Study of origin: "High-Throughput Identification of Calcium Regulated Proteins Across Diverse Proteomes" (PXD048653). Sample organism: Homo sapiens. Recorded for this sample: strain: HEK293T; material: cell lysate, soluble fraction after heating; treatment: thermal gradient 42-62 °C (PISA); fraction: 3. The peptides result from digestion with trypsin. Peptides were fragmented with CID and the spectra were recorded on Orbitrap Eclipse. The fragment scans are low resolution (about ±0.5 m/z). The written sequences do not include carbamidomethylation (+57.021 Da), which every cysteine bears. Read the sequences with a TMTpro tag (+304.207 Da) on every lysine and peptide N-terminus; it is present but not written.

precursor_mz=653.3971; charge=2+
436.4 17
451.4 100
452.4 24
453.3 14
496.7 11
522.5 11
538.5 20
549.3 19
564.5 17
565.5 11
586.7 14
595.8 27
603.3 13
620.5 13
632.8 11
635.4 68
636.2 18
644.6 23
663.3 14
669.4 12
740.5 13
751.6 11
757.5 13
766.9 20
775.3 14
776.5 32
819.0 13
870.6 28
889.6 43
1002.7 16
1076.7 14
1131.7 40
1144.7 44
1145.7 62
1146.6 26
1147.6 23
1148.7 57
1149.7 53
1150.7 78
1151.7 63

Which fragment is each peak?
757.5  y6
870.6  y7 +L
436.4  b1 +M
549.3  b2 +L
663.3  b3 +N
776.5  b4 +L
889.6  b5 +L
1002.7  b6 +L
1131.7  b7 +E
740.5  y6-NH3
635.4  a3
644.6  precursor-H2O++

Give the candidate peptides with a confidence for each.
1) MLNLLLER [secure, 99%]

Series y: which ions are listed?
y6 and y7.

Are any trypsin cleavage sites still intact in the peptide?
Zero.

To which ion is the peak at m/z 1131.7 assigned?
Peak m/z 1131.7 -> b7: the first 7 residues (MLNLLLE), charge 1+.

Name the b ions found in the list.
b1, b2, b3, b4, b5, b6 and b7.